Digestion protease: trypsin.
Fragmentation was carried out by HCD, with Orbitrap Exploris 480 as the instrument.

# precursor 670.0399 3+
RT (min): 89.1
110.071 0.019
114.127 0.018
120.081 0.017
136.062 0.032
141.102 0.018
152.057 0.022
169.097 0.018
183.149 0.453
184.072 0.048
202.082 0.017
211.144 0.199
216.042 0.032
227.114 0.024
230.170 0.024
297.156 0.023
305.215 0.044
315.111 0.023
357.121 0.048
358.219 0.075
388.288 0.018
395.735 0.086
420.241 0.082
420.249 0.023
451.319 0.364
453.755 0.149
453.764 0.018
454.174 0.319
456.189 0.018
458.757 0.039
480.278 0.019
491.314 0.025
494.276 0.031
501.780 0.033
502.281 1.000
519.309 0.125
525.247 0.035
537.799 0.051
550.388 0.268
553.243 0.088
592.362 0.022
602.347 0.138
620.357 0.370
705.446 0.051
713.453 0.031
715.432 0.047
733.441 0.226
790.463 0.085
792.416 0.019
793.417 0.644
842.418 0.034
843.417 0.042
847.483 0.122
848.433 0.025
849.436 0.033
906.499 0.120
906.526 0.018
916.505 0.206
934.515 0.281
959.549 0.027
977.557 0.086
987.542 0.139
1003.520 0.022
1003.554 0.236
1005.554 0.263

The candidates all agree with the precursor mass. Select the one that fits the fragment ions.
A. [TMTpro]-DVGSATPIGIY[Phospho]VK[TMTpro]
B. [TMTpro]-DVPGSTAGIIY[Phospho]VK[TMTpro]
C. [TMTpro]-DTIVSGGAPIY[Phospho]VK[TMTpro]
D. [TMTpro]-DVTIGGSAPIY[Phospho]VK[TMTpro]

Candidate D.

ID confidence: high
Peak labels: {"451.32": "y1", "550.39": "y2", "793.42": "y3", "906.50": "y4", "453.76": "y4 2+", "1003.55": "y5", "502.28": "y5 2+", "537.80": "y6 2+", "420.24": "b1", "519.31": "b2", "620.36": "b3", "733.44": "b4", "790.46": "b5", "847.48": "b6", "934.52": "b7", "1005.55": "b8", "602.35": "b3-H2O", "715.43": "b4-H2O", "916.51": "b7-H2O", "987.54": "b8-H2O", "491.31": "a2", "592.36": "a3", "705.45": "a4", "906.53": "a7", "977.56": "a8", "141.10": "internal AP-CO", "169.10": "internal AP", "183.15": "internal PI-CO", "184.07": "internal GGS-H2O", "202.08": "internal GGS", "211.14": "internal PI", "357.12": "internal IY[Phospho]", "454.17": "internal PIY[Phospho]", "456.19": "internal IY[Phospho]V", "553.24": "internal PIY[Phospho]V", "216.04": "Imm-Y(ph)", "305.22": "whole tag"}